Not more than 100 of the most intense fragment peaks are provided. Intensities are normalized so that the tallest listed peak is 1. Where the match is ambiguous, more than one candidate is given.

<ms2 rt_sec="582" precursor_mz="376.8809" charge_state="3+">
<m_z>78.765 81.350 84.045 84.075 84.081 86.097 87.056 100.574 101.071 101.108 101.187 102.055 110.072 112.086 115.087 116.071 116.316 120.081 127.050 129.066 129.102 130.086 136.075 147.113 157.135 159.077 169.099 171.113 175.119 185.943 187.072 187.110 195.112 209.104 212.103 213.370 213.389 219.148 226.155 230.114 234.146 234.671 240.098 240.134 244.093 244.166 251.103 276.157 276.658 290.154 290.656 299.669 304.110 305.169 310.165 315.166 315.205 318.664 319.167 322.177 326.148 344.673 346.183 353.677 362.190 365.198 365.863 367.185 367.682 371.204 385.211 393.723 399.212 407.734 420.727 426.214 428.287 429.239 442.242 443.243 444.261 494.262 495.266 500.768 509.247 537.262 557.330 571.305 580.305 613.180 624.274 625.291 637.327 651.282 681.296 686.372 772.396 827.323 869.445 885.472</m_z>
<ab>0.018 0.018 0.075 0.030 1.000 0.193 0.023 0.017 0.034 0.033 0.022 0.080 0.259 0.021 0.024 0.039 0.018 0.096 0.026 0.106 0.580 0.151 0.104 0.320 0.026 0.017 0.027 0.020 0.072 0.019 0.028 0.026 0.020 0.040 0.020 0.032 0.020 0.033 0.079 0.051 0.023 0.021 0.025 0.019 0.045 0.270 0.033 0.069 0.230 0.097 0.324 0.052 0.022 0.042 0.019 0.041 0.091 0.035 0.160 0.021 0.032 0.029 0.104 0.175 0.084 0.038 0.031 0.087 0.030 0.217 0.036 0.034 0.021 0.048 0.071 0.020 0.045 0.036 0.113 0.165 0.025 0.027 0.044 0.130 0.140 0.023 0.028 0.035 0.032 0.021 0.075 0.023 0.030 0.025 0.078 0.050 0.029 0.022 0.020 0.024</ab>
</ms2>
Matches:
- KGEKEELAPK | 99%
Intensity explained: 45%
Backbone bonds with an ion: 8 of 9
Measured neutral mass: 1127.621 Da
Order not shown by the fragments: G2-E3
What each peak is: E-H2O immonium = 84.045, K-NH3 immonium = 84.081, L/I immonium = 86.097, a1 = 101.108, E immonium = 102.055, y1-H2O = 129.102, y1-NH3 = 130.086, y1 = 147.113, b2-NH3 = 169.099, y2-H2O = 226.155, y2 = 244.166, b3 = 315.166, y3 = 315.205, parent-NH3^3 = 371.204, y7^2 = 407.734, y4 = 428.287, y9^2 = 500.768, y5 = 557.330, y6 = 686.372, b8 = 885.472

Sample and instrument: Species of origin: Maribacter sp. MAR_2009_72. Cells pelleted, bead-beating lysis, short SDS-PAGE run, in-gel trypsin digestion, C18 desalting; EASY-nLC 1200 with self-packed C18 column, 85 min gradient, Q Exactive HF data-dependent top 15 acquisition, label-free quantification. Sample conditions: strain: MAR_2009_72 (DSM 29384); material: cells; medium: HaHa_100V with 0.3 g/L casamino acids; treatment: galactose; dose: 2 g/L; time: harvest at OD600 0.25. The protease here was trypsin. Mass spectrometer Q Exactive HF, fragmentation HCD.